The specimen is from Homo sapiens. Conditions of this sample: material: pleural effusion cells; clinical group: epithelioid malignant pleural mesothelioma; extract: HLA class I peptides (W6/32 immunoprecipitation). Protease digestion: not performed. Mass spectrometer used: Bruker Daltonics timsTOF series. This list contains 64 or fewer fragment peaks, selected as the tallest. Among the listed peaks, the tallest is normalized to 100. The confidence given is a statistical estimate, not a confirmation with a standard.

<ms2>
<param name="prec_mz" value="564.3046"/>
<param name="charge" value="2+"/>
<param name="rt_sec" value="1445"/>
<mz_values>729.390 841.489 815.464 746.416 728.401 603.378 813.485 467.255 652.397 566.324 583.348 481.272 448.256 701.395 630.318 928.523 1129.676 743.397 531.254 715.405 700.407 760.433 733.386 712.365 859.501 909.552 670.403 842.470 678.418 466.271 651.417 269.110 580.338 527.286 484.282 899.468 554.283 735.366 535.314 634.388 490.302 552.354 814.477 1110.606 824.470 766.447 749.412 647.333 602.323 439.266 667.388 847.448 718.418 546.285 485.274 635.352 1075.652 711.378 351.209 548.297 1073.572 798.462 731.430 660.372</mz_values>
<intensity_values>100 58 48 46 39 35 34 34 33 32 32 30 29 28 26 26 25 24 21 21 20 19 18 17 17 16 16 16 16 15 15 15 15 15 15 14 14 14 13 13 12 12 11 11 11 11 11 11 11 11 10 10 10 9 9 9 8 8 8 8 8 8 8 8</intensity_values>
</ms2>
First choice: QQKVVYLSY
ID confidence: 99%
Runners-up: nothing close
Formula: C53H82N12O15 | Monoisotopic mass: 1126.6023 Da | Share of listed intensity explained: 39% | Bonds covered: 5 of 8 | Species: Homo sapiens | Order not fixed by the main ion series: Q1-K3, S8-Y9
What each peak is: 269.110 y2, 466.271 b4-H2O, 467.255 b4-NH3, 484.282 b4, 490.302 KVVY internal, 566.324 b5-NH3, 583.348 b5, 718.418 a6, 728.401 b6-H2O, 729.390 b6-NH3, 743.397 y6, 746.416 b6, 841.489 b7-H2O, 842.470 b7-NH3, 859.501 b7, 928.523 b8-H2O